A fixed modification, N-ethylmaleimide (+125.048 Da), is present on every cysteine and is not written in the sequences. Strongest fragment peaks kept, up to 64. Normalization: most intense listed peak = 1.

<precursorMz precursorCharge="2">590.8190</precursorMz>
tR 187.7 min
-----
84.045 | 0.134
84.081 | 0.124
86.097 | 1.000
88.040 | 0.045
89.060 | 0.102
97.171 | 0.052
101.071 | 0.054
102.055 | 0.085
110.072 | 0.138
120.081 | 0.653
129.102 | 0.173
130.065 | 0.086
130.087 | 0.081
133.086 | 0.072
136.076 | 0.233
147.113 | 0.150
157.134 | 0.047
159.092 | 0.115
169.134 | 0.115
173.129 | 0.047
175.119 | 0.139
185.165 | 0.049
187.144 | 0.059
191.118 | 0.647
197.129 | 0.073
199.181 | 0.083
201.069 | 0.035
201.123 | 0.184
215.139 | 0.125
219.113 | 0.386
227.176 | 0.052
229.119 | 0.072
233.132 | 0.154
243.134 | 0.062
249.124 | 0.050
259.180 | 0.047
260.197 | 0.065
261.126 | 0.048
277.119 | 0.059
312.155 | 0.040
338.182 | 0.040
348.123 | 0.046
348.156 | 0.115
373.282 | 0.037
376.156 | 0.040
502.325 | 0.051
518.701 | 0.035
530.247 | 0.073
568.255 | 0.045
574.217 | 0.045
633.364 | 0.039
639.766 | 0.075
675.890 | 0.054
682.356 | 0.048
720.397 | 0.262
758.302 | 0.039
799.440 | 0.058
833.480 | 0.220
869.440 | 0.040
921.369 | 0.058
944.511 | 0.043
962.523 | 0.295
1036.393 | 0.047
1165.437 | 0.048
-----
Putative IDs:
* AFELSMELLK: firm
Elemental formula: C54H89N11O16S
Calculated mass: 1179.6209 Da
Precursor error: +2.1 ppm
Cleavages seen: 8 of 9
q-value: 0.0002
Taxon: Drosophila melanogaster
Precursor neutral mass: 1179.623 Da
Fragment ions:
ion	m/z
imm(E-H2O)	84.05
imm(K-NH3)	84.08
imm(L/I)	86.10
imm(E)	102.06
imm(F)	120.08
y1-H2O	129.10
y1-NH3	130.09
y1	147.11
int(LS-CO)	173.13
a2	191.12
int(LL-CO)	199.18
int(LS)	201.12
int(EL-CO)	215.14
b2	219.11
int(LL)	227.18
int(EL)	243.13
int(FE-CO)	249.12
y2	260.20
int(FE)	277.12
int(SME)	348.12
b3	348.16
y3	373.28
y4	502.33
y5	633.36
y6	720.40
y7	833.48
y8-H2O	944.51
y8	962.52

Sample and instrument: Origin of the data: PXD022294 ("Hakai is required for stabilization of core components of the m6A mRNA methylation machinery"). Sampled organism(s): Drosophila melanogaster. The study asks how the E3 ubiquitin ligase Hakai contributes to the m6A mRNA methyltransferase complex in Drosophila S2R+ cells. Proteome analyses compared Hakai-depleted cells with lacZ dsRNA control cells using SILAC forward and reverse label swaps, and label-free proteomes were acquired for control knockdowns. Conditions of this sample: strain: S2R+; material: cells; genotype: control knockdown (lacZ dsRNA). Protease for the digest: trypsin. Mass spectrometer: Q Exactive Plus. Fragmentation method: HCD.